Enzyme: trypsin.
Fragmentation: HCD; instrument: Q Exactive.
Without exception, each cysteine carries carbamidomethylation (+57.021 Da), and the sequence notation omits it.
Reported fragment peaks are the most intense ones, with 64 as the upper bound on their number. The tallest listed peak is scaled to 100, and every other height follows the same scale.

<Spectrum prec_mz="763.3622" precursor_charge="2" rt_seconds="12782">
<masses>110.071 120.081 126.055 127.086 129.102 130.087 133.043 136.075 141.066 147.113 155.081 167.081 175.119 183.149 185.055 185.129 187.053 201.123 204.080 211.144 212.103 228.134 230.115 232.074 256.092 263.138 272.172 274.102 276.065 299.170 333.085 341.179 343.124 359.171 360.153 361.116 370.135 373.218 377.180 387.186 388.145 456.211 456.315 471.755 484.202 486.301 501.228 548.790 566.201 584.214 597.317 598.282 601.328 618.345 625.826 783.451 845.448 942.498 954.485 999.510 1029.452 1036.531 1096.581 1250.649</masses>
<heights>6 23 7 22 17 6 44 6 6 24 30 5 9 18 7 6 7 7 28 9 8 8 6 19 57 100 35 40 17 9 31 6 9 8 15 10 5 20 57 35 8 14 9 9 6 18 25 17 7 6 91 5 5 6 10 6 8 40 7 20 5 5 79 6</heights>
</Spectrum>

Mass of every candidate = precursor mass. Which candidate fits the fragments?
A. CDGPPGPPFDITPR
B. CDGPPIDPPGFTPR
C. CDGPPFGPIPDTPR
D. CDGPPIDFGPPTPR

Chosen: A (CDGPPGPPFDITPR).

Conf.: confident, 99%
Peaks accounted for:
120.081 Imm-F
127.086 internal-GP-CO
133.043 a1
155.081 internal-GP
175.119 y1
272.172 y2
276.065 b2
333.085 b3
360.153 internal-PFD
373.218 y3
471.755 y8 2+
486.301 y4
548.790 y10 2+
566.201 b6-H2O
584.214 b6
597.317 y11 2+
601.328 y5
625.826 y12 2+
845.448 y7
942.498 y8
999.510 y9
1096.581 y10
1250.649 y12